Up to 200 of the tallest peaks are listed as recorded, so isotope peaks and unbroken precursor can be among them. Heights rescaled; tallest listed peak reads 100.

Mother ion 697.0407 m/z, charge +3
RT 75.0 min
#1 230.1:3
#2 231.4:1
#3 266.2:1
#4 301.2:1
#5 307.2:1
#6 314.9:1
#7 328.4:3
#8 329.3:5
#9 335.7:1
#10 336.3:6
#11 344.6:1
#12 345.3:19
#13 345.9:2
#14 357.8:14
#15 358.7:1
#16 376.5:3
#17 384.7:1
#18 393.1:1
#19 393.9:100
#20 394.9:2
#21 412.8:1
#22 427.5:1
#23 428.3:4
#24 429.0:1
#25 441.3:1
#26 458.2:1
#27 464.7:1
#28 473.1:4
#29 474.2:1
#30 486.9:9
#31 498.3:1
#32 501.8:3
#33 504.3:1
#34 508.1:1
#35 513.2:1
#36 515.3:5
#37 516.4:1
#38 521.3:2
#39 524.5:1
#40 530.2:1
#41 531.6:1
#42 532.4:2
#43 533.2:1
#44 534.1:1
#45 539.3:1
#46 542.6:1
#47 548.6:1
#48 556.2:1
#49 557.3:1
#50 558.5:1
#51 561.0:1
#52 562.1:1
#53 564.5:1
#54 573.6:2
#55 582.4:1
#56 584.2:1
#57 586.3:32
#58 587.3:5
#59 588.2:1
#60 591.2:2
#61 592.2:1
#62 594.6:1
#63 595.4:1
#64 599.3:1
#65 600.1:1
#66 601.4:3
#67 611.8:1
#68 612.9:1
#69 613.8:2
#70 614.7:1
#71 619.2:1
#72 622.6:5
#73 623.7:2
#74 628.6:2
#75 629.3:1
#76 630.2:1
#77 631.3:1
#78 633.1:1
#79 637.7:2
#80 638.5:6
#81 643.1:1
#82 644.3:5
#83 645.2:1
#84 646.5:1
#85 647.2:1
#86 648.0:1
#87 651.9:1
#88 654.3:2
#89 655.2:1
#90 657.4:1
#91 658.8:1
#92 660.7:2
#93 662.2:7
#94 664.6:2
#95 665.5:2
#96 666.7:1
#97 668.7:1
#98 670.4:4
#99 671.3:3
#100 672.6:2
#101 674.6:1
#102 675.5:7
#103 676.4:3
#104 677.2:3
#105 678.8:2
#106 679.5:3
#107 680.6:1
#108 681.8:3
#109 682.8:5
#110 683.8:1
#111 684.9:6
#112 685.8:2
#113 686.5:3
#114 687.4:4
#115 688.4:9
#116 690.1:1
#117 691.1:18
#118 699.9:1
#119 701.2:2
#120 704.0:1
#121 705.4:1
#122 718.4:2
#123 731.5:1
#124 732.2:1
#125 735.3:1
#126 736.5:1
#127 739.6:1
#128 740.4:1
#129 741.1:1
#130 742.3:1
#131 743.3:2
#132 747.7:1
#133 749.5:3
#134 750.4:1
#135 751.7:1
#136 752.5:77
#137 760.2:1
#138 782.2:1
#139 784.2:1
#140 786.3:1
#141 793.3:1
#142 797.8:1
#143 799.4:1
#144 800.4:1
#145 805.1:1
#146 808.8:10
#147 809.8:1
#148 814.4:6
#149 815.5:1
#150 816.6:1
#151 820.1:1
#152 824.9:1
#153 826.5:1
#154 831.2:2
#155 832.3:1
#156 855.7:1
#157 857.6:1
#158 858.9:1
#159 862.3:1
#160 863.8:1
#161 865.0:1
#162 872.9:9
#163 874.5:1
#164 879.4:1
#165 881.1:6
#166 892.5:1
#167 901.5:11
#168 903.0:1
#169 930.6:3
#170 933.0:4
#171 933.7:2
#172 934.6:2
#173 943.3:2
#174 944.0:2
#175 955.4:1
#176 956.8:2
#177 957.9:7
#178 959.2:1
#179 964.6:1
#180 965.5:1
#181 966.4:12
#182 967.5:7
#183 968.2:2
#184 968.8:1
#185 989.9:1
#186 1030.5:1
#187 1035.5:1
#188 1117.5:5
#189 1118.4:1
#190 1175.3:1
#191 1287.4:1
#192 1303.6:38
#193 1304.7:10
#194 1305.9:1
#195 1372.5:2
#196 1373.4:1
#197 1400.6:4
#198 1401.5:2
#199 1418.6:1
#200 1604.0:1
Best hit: (+229.16)-VVSRN(+0.98)GESSELDLQGIR (confident)
Monoisotopic mass: 2088.1014 Da
Backbone bonds with an ion: 12 of 16
Protein match: Protein canopy homolog 2 (Cnpy2, Q9QXT0)
Position in protein: 108-124
Species: Mus musculus
Measured neutral mass: 2088.100 Da
Residues the ladder does not order: G6-E7, S8-E10, L11-D12
Fragment annotation: 345.3: y3+, 473.1: y4+, 586.3: y5+, 814.4: y7+, 1117.5: y10+, 1303.6: y12+, 881.1: y16++, 329.3: b1+, 428.3: b2+, 515.3: b3+, 336.3: b4++, 393.9: b5++, 486.9: b7++, 638.5: b10++, 752.5: b12++, 808.8: b13++, 872.9: b14++, 901.5: b15++, 957.9: b16++, 1400.6: y13-H2O+, 521.3: b8-H2O++, 691.1: precursor-H2O+++, 474.2: y4+ isotope, 516.4: b3+ isotope, 587.3: y5+ isotope, 815.5: y7+ isotope, 1118.4: y10+ isotope, 1304.7: y12+ isotope, 1401.5: y13-H2O+ isotope

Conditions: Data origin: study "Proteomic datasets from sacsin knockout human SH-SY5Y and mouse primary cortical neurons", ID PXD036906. The sample is from Mus musculus. Digestion enzyme: trypsin. Which fragmentation method? CID. Expect fragment mass errors of up to 0.5 m/z.